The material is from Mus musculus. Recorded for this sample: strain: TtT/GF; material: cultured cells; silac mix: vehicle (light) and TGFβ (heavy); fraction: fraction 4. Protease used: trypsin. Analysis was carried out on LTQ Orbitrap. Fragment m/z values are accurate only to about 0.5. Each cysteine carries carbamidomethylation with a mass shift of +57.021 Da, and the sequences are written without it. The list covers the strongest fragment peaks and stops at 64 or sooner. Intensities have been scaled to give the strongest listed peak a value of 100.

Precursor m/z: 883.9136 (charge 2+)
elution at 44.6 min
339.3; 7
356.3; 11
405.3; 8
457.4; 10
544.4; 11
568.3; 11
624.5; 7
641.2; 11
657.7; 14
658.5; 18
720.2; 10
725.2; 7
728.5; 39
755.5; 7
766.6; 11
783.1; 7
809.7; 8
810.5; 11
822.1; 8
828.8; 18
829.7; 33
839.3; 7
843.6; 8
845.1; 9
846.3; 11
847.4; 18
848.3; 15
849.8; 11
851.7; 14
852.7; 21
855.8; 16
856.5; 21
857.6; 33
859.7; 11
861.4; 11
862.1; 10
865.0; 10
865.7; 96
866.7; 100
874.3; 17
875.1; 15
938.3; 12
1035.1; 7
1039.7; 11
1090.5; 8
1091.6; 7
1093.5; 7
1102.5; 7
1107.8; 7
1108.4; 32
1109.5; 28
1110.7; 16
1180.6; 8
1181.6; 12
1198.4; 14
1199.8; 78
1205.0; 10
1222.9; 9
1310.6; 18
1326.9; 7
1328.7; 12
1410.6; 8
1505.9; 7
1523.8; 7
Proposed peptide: FYQEPSGETPSSLYR[+6.0201]
Confidence: 0.90
Elemental formula: C73[13C]6H113N19O27
Precursor error: -7.2 ppm
Bond coverage: 8 of 14
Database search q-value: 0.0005
Stretches of unproven order: Y2-Q3, S6-E8, P10-S11, L13-R15
Interpreted peaks:
339.3; 7 [?]
356.3; 11 [?]
405.3; 8 [?]
457.4; 10 [y3]
544.4; 11 [y4]
568.3; 11 [b4]
624.5; 7 [?]
641.2; 11 [?]
657.7; 14 [?]
658.5; 18 [?]
720.2; 10 [?]
725.2; 7 [?]
728.5; 39 [y6]
755.5; 7 [?]
766.6; 11 [?]
783.1; 7 [?]
809.7; 8 [?]
810.5; 11 [y14 2+]
822.1; 8 [?]
828.8; 18 [?]
829.7; 33 [y7]
839.3; 7 [?]
843.6; 8 [?]
845.1; 9 [?]
846.3; 11 [?]
847.4; 18 [?]
848.3; 15 [?]
849.8; 11 [?]
851.7; 14 [?]
852.7; 21 [?]
855.8; 16 [?]
856.5; 21 [?]
857.6; 33 [?]
859.7; 11 [?]
861.4; 11 [?]
862.1; 10 [?]
865.0; 10 [?]
865.7; 96 [?]
866.7; 100 [?]
874.3; 17 [?]
875.1; 15 [p-H2O 2+]
938.3; 12 [b8]
1035.1; 7 [?]
1039.7; 11 [b9]
1090.5; 8 [?]
1091.6; 7 [?]
1093.5; 7 [?]
1102.5; 7 [y10]
1107.8; 7 [?]
1108.4; 32 [?]
1109.5; 28 [?]
1110.7; 16 [?]
1180.6; 8 [?]
1181.6; 12 [y11-H2O]
1198.4; 14 [?]
1199.8; 78 [y11]
1205.0; 10 [?]
1222.9; 9 [?]
1310.6; 18 [b12]
1326.9; 7 [?]
1328.7; 12 [y12]
1410.6; 8 [?]
1505.9; 7 [?]
1523.8; 7 [?]